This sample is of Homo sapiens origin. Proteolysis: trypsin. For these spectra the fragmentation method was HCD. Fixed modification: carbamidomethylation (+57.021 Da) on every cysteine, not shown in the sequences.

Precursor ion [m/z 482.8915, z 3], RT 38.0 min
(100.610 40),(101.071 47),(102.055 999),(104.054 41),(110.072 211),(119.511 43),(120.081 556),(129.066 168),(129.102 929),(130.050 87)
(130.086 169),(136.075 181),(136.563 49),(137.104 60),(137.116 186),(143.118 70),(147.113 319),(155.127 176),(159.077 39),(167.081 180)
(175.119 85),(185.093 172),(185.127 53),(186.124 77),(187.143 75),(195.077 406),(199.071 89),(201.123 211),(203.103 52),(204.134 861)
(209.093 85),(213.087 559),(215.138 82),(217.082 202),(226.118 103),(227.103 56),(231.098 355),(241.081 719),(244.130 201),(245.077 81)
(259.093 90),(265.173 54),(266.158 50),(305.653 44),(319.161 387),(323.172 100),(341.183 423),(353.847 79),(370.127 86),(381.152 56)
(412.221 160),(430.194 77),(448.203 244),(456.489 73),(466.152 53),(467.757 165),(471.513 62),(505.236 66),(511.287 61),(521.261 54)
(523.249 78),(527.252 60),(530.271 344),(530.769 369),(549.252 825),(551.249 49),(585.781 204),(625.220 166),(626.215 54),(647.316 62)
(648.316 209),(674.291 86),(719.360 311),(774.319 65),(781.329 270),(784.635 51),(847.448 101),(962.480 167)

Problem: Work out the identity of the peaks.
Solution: 147.113 -> y1+ +K | 204.134 -> y2+ +G | 319.161 -> y3+ +D | 448.203 -> y4+ +E | 549.252 -> y5+ +T | 648.316 -> y6+ +V | 719.360 -> y7+ +A | 847.448 -> y8+ +K | 962.480 -> y9+ +D | 530.271 -> y10++ +P | 353.847 -> y10+++ | 259.093 -> b2+ +EE | 129.102 -> y1-H2O+ | 130.086 -> y1-NH3+ | 186.124 -> y2-H2O+ | 430.194 -> y4-H2O+ | 521.261 -> y10-H2O++ | 585.781 -> y11-H2O++ | 241.081 -> b2-H2O+ | 370.127 -> b3-H2O+ | 781.329 -> b7-H2O+ | 102.055 -> a1+ | 231.098 -> a2+ | 185.093 -> internal PD-CO | 201.123 -> internal VT | 209.093 -> internal EP-H2O | 213.087 -> internal PD | 217.082 -> internal ED-CO | 227.103 -> internal EP | 244.130 -> internal DK | 245.077 -> internal ED | 341.183 -> internal PDK | 412.221 -> internal PDKA | 511.287 -> internal PDKAV | 530.769 -> y10++ iso1

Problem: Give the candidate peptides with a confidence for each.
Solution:
  EEEPDKAVTEDGK - 99%